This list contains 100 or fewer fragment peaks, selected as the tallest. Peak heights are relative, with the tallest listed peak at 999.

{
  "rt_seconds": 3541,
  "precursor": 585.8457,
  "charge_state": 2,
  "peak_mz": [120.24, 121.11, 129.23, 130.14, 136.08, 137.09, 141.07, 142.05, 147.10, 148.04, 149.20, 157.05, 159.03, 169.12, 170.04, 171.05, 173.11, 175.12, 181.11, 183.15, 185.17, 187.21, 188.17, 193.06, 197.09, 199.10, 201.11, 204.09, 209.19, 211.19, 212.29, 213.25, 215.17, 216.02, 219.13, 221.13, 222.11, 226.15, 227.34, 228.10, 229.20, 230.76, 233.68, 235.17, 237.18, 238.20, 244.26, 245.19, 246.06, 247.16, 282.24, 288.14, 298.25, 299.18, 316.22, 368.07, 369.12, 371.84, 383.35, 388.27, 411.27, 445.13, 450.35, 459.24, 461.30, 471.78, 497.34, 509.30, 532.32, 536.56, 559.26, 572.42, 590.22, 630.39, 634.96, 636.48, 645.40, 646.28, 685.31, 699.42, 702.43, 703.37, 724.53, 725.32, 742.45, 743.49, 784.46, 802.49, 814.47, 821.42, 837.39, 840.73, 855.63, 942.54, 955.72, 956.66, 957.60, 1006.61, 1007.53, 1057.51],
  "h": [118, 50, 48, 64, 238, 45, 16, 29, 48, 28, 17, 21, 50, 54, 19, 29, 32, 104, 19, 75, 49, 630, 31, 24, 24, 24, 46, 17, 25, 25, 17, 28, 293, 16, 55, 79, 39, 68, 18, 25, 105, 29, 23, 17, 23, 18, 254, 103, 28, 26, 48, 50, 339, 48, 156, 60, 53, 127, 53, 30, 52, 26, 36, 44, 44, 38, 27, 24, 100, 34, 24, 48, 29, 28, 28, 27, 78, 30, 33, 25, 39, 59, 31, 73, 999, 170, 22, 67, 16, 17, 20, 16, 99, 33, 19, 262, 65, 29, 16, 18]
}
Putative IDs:
  TLTLPLATNAR	99%
Mods: none
Molecular formula: C51H91N15O16
Mass error: +0.0 ppm
Matched intensity: 53%
Bond coverage: 7 of 10
Observed mass: 1169.677 Da
Stretches of unproven order: T1-L2, T8-A10
Peak annotations: y1 = 175.12, a2 = 187.21, b2-H2O = 197.09, b2 = 215.17, y2-NH3 = 229.20, a3 = 288.14, b3-H2O = 298.25, b3 = 316.22, y7 2+ = 371.84, b4-H2O = 411.27, y4 = 461.30, y5 = 532.32, y6 = 645.40, y6 13C = 646.28, y7-H2O = 724.53, y7 = 742.45, y7 13C = 743.49, y8 = 855.63, y9 = 956.66, y9 13C = 957.60

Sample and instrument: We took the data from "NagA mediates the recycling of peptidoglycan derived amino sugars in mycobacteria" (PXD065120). In terms of species, the sample is from Mycolicibacterium smegmatis. Conditions of this sample: material: whole cells; medium: Middlebrook 7H9; time: mid-exponential phase (OD600 0.8); genotype: wild type. Proteins were cut into peptides with trypsin. Which instrument? Orbitrap Fusion. Fragments were measured at unit resolution, so match them within 0.5 m/z.